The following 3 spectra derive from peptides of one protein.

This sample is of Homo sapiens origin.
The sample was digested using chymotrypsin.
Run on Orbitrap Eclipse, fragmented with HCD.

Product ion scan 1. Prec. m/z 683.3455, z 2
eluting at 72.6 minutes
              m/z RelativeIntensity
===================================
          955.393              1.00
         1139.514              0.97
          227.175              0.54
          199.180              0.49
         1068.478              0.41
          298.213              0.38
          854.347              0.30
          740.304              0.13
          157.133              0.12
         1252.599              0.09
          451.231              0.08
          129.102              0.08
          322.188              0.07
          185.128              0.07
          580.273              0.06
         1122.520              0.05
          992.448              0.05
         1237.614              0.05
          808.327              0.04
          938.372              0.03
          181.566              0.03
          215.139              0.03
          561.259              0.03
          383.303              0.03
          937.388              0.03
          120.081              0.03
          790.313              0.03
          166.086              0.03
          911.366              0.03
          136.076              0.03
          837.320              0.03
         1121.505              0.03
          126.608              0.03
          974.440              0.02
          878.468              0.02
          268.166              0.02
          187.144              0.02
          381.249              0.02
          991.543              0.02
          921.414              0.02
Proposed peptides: {"LLAITNC(cam)EERF": 0.99}
Explained peaks: 166.086 y1+ | 322.188 y2+ | 451.231 y3+ | 580.273 y4+ | 740.304 y5+ | 854.347 y6+ | 955.393 y7+ | 1068.478 y8+ | 1139.514 y9+ | 1252.599 y10+ | 227.175 b2+ | 298.213 b3+ | 837.320 y6-NH3+ | 937.388 y7-H2O+ | 938.372 y7-NH3+ | 1121.505 y9-H2O+ | 561.259 y9-H2O++ | 199.180 a2+ | 157.133 int LA-CO | 185.128 int LA | 187.144 int IT-CO | 215.139 int IT | 120.081 immonium F

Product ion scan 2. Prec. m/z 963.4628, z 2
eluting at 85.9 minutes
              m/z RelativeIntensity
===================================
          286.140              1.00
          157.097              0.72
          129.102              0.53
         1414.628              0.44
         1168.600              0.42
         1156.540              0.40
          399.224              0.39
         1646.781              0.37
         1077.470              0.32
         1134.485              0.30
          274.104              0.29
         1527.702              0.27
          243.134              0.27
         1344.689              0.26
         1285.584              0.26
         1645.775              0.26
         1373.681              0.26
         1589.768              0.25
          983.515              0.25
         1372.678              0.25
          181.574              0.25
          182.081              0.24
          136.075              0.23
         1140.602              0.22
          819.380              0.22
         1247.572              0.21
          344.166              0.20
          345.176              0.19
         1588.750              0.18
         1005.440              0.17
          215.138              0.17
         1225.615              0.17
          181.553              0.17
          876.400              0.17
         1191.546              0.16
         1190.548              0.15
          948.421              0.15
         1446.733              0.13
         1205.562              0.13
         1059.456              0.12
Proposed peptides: {"GVELLEEGRGQGFTDGVY": 0.99}
Explained peaks: 182.081 y1+ | 1156.540 y11+ | 1285.584 y12+ | 1414.628 y13+ | 1527.702 y14+ | 157.097 b2+ | 286.140 b3+ | 399.224 b4+ | 983.515 b9+ | 1168.600 b11+ | 1225.615 b12+ | 1372.678 b13+ | 1588.750 b15+ | 1645.775 b16+ | 129.102 a2+ | 1140.602 a11+ | 1344.689 a13+ | 215.138 int EL-CO | 243.134 int EL | 274.104 int TDG | 136.075 immonium Y | 1373.681 b13+ M+1 | 1646.781 b16+ M+1

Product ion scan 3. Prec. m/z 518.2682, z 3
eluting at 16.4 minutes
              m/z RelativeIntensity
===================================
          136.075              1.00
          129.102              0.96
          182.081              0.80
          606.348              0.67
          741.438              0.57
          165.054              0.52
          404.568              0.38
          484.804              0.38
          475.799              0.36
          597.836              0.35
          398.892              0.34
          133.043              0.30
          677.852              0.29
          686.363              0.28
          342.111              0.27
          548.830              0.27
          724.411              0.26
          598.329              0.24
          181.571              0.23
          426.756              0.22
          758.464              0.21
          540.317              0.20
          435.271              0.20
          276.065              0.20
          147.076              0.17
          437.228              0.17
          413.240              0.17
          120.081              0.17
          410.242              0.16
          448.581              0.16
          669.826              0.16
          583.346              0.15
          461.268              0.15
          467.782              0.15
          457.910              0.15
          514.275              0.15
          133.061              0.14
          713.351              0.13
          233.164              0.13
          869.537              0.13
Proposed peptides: {"KIRSAGQKVQDC(cam)Y": 0.99}
Explained peaks: 182.081 y1+ | 342.111 y2+ | 741.438 b7+ | 869.537 b8+ | 435.271 b8++ | 484.804 b9++ | 548.830 b10++ | 606.348 b11++ | 686.363 b12++ | 724.411 b7-NH3+ | 426.756 b8-NH3++ | 475.799 b9-H2O++ | 540.317 b10-NH3++ | 597.836 b11-NH3++ | 677.852 b12-NH3++ | 276.065 int DC(cam) | 133.043 immonium C(cam) | 136.075 immonium Y

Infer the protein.
Ubiquitin carboxyl-terminal hydrolase CYLD (CYLD, Q9NQC7).

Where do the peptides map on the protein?
LLAITNCEERF (100-110), GVELLEEGRGQGFTDGVY (164-181), KIRSAGQKVQDCY (701-713).

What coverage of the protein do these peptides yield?
The coverage comes to 42 of 956 residues, or 4%.